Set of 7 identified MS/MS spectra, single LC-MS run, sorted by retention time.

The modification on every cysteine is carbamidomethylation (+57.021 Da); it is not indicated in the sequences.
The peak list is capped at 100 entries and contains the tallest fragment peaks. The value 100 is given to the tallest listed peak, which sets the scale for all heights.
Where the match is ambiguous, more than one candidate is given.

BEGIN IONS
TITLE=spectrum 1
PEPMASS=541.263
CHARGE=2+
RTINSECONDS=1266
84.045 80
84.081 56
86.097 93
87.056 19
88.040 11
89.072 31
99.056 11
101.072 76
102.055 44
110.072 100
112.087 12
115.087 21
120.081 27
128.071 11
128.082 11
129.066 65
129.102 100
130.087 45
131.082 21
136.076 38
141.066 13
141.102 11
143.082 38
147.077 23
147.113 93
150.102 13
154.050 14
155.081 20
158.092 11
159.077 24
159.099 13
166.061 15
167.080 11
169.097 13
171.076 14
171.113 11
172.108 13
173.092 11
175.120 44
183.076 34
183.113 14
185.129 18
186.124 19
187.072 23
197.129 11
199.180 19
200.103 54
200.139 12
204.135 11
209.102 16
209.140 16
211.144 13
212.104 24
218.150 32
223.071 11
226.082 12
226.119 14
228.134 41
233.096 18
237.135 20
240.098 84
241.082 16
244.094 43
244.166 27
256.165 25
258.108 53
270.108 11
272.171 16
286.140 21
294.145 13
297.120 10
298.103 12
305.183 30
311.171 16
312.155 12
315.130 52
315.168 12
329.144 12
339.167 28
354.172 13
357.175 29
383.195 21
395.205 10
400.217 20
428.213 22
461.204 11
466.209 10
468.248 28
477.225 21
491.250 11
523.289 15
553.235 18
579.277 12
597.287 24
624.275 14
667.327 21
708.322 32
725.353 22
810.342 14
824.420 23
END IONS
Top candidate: EQVQEYSAK (confident)
Modified residues: none | Formula: C46H72N12O18 | Intensity explained: 37% | Precursor neutral mass: 1080.511 Da
Peak identities:
mz,ion
84.045,imm E-H2O
84.081,imm K-NH3
101.072,imm Q
102.055,a1
129.102,y1-H2O
130.087,y1-NH3
136.076,imm Y
147.113,y1
200.139,y2-H2O
218.150,y2
240.098,b2-H2O
241.082,b2-NH3
258.108,b2
305.183,y3
339.167,b3-H2O
354.172,y6-H2O++
357.175,b3
468.248,y4
579.277,y5-H2O
597.287,y5
708.322,y6-NH3
725.353,y6
824.420,y7

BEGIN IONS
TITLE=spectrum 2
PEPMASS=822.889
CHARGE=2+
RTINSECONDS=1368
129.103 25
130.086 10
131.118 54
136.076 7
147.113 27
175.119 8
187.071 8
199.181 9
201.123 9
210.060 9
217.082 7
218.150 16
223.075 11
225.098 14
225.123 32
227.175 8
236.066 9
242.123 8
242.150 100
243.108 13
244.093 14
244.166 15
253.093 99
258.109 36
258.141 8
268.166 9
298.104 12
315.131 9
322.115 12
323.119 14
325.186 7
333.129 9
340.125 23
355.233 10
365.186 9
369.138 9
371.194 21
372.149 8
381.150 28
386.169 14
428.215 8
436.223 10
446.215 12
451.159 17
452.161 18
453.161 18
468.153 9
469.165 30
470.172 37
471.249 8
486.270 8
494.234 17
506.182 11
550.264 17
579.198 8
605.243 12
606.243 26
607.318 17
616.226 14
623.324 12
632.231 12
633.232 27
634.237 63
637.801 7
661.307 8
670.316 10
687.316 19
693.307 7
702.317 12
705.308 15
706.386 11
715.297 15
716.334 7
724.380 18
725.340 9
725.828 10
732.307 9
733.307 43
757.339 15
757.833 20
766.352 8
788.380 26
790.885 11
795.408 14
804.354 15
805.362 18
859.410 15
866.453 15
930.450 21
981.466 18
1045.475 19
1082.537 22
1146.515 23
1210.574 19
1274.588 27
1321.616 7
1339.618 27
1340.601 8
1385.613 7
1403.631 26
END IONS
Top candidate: IQEGATDAATHNAM[Oxidation]AK (confident)
Modified residues: oxidation on M14 | Formula: C66H109N21O26S | Intensity explained: 42% | Precursor neutral mass: 1643.763 Da
Peak identities:
mz,ion
129.103,y1-H2O
130.086,y1-NH3
147.113,y1
201.123,y2-NH3
218.150,y2
225.123,b2-NH3
242.150,b2
258.109,int. EGA
315.131,int. QEG
365.186,y3
371.194,b3
386.169,int. QEGA
428.215,b4
436.223,y4
486.270,y5-CH4SO
550.264,y5
623.324,y6-CH4SO
637.801,y13++
670.316,y14-CH4SO++
687.316,y6
693.307,y14-H2O++
702.317,y14++
705.308,b14-H2O++
724.380,y7-CH4SO
757.339,y15-H2O++
757.833,y15-NH3++
766.352,y15++
788.380,y7
790.885,prec-CH4SO++
795.408,y8-CH4SO
859.410,y8
866.453,y9-CH4SO
930.450,y9
1045.475,y10
1146.515,y11
1274.588,y13
1339.618,y14-CH4SO
1385.613,y14-H2O
1403.631,y14

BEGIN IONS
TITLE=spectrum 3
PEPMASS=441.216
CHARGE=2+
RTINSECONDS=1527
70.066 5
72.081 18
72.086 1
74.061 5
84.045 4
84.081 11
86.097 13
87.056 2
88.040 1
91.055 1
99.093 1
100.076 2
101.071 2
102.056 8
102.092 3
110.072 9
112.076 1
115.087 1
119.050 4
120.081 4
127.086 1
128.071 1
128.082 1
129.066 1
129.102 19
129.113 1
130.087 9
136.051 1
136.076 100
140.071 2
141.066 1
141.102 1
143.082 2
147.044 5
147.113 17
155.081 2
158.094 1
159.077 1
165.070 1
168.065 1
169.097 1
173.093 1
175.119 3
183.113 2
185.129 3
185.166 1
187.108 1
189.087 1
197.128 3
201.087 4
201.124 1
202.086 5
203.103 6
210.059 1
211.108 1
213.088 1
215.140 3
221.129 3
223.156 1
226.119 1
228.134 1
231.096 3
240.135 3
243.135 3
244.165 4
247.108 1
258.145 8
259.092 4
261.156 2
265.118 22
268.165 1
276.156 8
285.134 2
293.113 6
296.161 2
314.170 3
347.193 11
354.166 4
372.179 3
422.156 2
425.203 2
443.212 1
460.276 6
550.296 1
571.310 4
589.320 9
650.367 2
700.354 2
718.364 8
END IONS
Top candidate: YEELAEK (confident)
Modified residues: none | Formula: C39H60N8O15 | Intensity explained: 69% | Precursor neutral mass: 880.417 Da
Peak identities:
mz,ion
84.045,imm E-H2O
84.081,imm K-NH3
86.097,imm L/I
102.056,imm E
129.102,y1-H2O
130.087,y1-NH3
136.076,imm Y
147.113,y1
173.093,int. AE-CO
185.129,int. LA
201.087,int. AE
215.140,int. EL-CO
231.096,int. EE-CO
243.135,int. EL
258.145,y2-H2O
259.092,int. EE
265.118,a2
276.156,y2
293.113,b2
296.161,int. ELA-H2O
314.170,int. ELA
347.193,y3
354.166,int. EEL-H2O
372.179,int. EEL
422.156,b3
443.212,int. EELA
460.276,y4
571.310,y5-H2O
589.320,y5
700.354,y6-H2O
718.364,y6

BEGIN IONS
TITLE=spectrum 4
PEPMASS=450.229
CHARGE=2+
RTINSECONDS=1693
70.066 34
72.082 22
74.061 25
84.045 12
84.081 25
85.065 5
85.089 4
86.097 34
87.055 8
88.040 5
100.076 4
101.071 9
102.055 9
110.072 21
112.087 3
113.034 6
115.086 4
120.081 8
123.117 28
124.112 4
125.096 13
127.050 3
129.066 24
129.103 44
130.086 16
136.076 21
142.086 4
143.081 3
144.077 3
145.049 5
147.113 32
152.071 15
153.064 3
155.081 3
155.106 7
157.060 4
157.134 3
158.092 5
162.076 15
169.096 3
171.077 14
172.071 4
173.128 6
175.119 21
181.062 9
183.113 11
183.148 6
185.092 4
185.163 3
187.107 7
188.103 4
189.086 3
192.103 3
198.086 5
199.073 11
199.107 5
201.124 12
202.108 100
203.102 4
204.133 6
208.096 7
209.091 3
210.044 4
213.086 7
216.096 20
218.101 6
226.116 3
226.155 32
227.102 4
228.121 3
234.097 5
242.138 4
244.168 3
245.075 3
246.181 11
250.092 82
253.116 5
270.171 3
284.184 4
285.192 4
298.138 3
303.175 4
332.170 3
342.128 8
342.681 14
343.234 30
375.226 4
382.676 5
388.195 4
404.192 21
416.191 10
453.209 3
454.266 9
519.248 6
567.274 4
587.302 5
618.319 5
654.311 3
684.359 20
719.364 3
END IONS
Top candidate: TNPDEPKV (probable)
Modified residues: none | Formula: C38H62N10O15 | Intensity explained: 25% | Precursor neutral mass: 898.443 Da
Peak identities:
mz,ion
70.066,imm P
72.082,imm V
74.061,a1
84.045,imm E-H2O
84.081,imm K-NH3
87.055,imm N
88.040,imm D
100.076,y1-H2O
102.055,imm E
188.103,a2
198.086,b2-H2O
199.073,b2-NH3
216.096,b2
246.181,y2
342.681,y6++
343.234,y3
454.266,y4-H2O
587.302,y5
684.359,y6

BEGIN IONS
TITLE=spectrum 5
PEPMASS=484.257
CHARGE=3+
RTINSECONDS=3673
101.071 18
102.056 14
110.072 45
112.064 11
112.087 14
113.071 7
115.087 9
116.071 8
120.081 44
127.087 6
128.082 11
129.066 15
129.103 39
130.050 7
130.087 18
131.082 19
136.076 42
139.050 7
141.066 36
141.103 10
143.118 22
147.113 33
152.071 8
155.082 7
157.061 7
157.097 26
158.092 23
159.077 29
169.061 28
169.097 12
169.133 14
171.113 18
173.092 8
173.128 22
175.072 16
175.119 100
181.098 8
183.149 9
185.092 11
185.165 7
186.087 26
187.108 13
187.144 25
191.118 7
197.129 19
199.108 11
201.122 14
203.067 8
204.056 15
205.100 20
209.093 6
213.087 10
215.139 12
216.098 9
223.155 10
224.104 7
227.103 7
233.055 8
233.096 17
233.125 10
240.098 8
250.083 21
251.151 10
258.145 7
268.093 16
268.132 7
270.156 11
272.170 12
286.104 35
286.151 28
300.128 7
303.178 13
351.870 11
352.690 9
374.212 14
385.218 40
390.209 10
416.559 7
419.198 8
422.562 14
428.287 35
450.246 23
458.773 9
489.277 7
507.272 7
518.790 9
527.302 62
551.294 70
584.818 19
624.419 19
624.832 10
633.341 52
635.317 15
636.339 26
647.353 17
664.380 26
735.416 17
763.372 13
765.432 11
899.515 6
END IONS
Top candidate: ANPDHLRPIFDR (confident)
Modified residues: none | Formula: C64H99N21O18 | Intensity explained: 27% | Precursor neutral mass: 1449.749 Da
Peak identities:
mz,ion
110.072,imm H
112.087,imm R-NH3
120.081,imm F
158.092,a2
169.061,b2-NH3
175.119,y1
186.087,b2
422.562,y10+++
458.773,y7++
518.790,y8-NH3++
527.302,y8++
584.818,y9++
624.832,y10-NH3++
633.341,y10++
647.353,y5
899.515,y7-NH3

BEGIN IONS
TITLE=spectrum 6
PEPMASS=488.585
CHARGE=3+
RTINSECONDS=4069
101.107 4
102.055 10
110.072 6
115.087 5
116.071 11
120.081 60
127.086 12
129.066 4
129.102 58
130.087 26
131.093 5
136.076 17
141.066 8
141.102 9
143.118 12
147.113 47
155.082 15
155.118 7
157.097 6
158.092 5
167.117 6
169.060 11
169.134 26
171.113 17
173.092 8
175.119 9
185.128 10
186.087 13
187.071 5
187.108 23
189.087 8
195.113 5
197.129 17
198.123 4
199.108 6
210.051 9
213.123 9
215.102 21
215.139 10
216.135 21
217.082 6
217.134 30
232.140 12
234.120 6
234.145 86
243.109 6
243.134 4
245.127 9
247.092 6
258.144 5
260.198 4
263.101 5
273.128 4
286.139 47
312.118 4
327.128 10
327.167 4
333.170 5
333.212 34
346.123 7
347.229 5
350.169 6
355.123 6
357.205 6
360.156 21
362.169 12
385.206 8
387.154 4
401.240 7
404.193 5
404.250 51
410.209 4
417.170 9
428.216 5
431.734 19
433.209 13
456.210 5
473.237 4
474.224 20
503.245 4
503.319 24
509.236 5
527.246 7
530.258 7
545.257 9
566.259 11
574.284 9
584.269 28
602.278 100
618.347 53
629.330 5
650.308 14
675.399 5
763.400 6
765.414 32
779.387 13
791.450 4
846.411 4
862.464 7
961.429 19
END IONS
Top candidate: KSEEAGPFDVAVSK (confident)
Modified residues: none | Formula: C64H102N16O23 | Intensity explained: 74% | Precursor neutral mass: 1462.733 Da
Peak identities:
mz,ion
101.107,a1
102.055,imm E
120.081,imm F
127.086,int. GP-CO
129.066,int. AG
129.102,y1-H2O
130.087,y1-NH3
143.118,int. VA-CO
147.113,y1
155.082,int. GP
171.113,int. VA
173.092,b3++
187.108,int. VS
189.087,int. SE-CO
198.123,b2-H2O
199.108,b2-NH3
215.102,int. DV
216.135,b2
217.082,int. SE
217.134,int. PF-CO
234.145,y2
245.127,int. PF
258.144,int. AVS
263.101,int. FD
273.128,b5++
286.139,int. DVA
327.167,b3-H2O
333.212,y3
346.123,int. SEE
350.169,b7++
360.156,int. PFD
362.169,int. FDV
385.206,int. DVAV
387.154,int. EEAG
404.250,y4
431.734,y8++
433.209,int. FDVA
456.210,b4-H2O
474.224,b4
503.319,y5
527.246,b5-H2O
530.258,int. PFDVA
545.257,b5
574.284,a6
584.269,b6-H2O
602.278,b6
618.347,y6
629.330,int. PFDVAV
650.308,b13-H2O++
765.414,y7
862.464,y8
961.429,b9

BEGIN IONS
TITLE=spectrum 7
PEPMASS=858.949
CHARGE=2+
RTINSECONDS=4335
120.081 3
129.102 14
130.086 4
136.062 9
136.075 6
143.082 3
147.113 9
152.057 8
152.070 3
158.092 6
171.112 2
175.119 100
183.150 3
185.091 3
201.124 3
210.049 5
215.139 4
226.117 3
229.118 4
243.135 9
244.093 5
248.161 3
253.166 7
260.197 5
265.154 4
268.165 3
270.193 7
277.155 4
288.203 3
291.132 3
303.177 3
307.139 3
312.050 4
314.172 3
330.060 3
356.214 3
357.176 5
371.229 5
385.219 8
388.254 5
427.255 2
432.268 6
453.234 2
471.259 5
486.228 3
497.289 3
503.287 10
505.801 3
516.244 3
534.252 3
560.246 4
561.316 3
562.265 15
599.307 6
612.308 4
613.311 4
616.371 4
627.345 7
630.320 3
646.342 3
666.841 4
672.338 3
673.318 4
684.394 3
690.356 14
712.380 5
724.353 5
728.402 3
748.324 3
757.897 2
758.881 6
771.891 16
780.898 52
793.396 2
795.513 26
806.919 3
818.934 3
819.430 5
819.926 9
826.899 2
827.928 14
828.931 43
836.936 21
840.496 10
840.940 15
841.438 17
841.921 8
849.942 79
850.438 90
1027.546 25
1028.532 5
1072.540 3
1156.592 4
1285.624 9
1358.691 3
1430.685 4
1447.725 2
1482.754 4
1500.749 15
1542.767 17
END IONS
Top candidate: IRDLETALDEETRR (confident)
Modified residues: none | Formula: C70H121N23O27 | Intensity explained: 48% | Precursor neutral mass: 1715.883 Da
Peak identities:
mz,ion
158.092,y1-NH3
175.119,y1
201.124,int. DL-CO
215.139,int. LE-CO
229.118,int. DL
243.135,int. LE
253.166,b2-NH3
270.193,b2
385.219,b3
432.268,y3
516.244,int. EETR
561.316,y4
627.345,b5
666.841,y11++
672.338,y5-H2O
673.318,y5-NH3
690.356,y5
724.353,y12++
728.402,b6
771.891,b13++
793.396,y13-H2O++
849.942,prec-H2O++
850.438,prec-NH3++
1027.546,b9
1072.540,y9-H2O
1156.592,b10
1285.624,b11
1430.685,y12-NH3
1447.725,y12
1542.767,b13

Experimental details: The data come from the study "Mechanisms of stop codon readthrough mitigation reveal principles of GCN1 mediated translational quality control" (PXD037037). Species in the dataset: Caenorhabditis elegans and Homo sapiens. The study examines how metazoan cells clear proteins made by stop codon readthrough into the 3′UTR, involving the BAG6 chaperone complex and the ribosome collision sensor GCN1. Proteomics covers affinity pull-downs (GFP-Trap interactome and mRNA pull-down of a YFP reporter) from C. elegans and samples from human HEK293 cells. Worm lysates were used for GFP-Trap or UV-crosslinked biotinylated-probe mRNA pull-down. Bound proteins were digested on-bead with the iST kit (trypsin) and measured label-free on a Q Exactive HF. The protease here was trypsin. Precursors were fragmented using HCD; instrument: Q Exactive HF.